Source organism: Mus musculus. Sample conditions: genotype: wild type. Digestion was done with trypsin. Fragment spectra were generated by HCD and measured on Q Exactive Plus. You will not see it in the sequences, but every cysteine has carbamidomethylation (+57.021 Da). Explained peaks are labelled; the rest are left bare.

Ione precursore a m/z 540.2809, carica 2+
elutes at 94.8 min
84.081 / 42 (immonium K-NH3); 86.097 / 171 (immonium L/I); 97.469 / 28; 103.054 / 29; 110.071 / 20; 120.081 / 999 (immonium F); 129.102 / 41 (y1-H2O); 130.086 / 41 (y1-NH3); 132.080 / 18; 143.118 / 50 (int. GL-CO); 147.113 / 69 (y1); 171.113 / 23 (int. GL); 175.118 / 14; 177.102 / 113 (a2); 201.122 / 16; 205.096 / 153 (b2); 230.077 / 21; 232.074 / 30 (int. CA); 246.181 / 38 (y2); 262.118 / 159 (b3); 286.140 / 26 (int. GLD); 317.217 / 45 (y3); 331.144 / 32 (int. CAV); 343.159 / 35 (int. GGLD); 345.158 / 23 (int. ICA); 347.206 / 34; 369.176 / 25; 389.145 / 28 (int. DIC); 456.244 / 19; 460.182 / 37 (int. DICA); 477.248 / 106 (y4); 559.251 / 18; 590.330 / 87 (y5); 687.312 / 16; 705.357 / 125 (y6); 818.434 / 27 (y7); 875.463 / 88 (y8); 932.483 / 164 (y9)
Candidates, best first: {"FGGLDICAVK": "99%"}
Chemical formula: C48H78N12O14S
Calculated monoisotopic mass: 1078.5481 Da
Intensity explained: 91%
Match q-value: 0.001
Precursor neutral mass: 1078.547 Da
Order not shown by the fragments: none